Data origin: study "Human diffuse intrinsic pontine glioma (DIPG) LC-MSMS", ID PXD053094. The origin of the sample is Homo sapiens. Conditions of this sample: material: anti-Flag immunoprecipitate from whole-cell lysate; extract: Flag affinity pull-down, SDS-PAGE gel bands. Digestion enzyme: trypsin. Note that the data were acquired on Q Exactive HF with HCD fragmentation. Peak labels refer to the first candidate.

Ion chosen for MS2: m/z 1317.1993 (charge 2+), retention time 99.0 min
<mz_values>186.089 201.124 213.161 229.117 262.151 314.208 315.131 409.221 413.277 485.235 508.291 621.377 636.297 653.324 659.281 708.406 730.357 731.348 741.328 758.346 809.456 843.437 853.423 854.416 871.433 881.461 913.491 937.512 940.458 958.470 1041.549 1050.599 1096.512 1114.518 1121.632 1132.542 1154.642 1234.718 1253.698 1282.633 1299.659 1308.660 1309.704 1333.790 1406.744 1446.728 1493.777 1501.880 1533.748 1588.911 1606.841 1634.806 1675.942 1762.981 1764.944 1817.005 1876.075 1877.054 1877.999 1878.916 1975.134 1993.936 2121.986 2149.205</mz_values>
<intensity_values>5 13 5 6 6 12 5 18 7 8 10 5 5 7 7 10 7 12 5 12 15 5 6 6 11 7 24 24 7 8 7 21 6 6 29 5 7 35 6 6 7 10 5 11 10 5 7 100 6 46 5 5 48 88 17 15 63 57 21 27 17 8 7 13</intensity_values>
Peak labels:
186.089,internal-GQ
201.124,internal-LS
213.161,internal-VL
262.151,y2
315.131,internal-GQE
409.221,y3
485.235,b5
508.291,y4
621.377,y5
659.281,b6
708.406,y6
730.357,a7
741.328,b7-NH3
758.346,b7
809.456,y7
843.437,a8
853.423,b8-H2O
854.416,b8-NH3
871.433,b8
937.512,y8
940.458,b9-H2O
958.470,b9
1050.599,y9
1114.518,b11-H2O
1121.632,y10
1132.542,b11
1234.718,y11
1282.633,b13-H2O
1333.790,y12
1501.880,y14
1588.911,y15
1675.942,y16
1762.981,y17
1876.075,y18
1975.134,y19
2149.205,y20
Assignment: GLGQEC[Propionamide]VLSSSPAVLALQTSLVFSR, good, 90%
Elemental formula: C115H193N31O37S | Monoisotopic mass: 2632.3894 Da | Explained intensity: 68% | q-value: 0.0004 | Order not shown by the fragments: G1-E5, P12-A13, S24-R25